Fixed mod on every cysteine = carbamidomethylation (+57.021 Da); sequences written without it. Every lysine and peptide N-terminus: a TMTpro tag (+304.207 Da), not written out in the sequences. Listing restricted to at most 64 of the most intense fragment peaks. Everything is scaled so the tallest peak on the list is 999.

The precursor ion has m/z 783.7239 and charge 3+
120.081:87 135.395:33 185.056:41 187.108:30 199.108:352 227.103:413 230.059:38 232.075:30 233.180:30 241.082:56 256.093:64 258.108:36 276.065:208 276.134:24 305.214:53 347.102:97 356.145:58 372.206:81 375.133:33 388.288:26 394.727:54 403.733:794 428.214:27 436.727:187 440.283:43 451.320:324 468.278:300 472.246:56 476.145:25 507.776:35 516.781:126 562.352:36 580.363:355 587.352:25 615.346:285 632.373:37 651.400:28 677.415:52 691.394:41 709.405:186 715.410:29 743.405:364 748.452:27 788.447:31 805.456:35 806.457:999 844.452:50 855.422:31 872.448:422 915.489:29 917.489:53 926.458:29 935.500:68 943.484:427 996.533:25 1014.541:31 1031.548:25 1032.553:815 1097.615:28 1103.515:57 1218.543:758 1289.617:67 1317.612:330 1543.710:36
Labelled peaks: 451.320 [y1 +K]; 580.363 [y2 +E]; 709.405 [y3 +E]; 806.457 [y4 +P]; 403.733 [y4^2]; 935.500 [y5 +E]; 1032.553 [y6 +P]; 516.781 [y6^2]; 468.278 [b1 +Y]; 615.346 [b2 +F]; 743.405 [b3 +Q]; 872.448 [b4 +E]; 943.484 [b5 +A]; 1103.515 [b6 +C]; 1218.543 [b7 +D]; 1317.612 [b8 +V]; 1543.710 [b10 +PE]; 562.352 [y2-H2O]; 691.394 [y3-H2O]; 788.447 [y4-H2O]; 394.727 [y4-H2O^2]; 917.489 [y5-H2O]; 1014.541 [y6-H2O]; 507.776 [y6-H2O^2]; 855.422 [b4-NH3]; 926.458 [b5-NH3]; 440.283 [a1]; 587.352 [a2]; 715.410 [a3]; 844.452 [a4]; 915.489 [a5]; 1289.617 [a8]; 199.108 [int PE-CO]; 227.103 [int PE]; 232.075 [int AC]; 258.108 [int QE]; 276.065 [int CD]; 276.134 [int FQ]; 347.102 [int ACD]; 356.145 [int EPE]; 375.133 [int CDV]; 476.145 [int EACD]; 120.081 [F immonium]; 305.214 [tag ion]
First choice: YFQEACDVPEPEEK
Reliability: 99%
Mods: only the fixed ones; Calculated mass: 2348.1492 Da; Intensity explained: 90%; Bonds covered: 13 of 13; Protein match: Ras GTPase-activating-like protein IQGAP2 (Iqgap2, Q3UQ44)

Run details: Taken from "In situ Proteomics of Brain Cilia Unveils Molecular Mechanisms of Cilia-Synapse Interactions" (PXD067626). Taxon: Mus musculus. Streptavidin bead enrichment of biotinylated proteins, on-bead trypsin digestion, TMTpro labelling, pooling, high-pH reversed-phase fractionation (6 or 12 fractions); nanoLC on Accucore C18 with FAIMS on Orbitrap Exploris 480 or Ascend, HCD MS2. Sample details: extract: streptavidin-enriched biotinylated proteins; fraction: fraction 3. Cleavage enzyme: trypsin. Note that fragmentation was by HCD.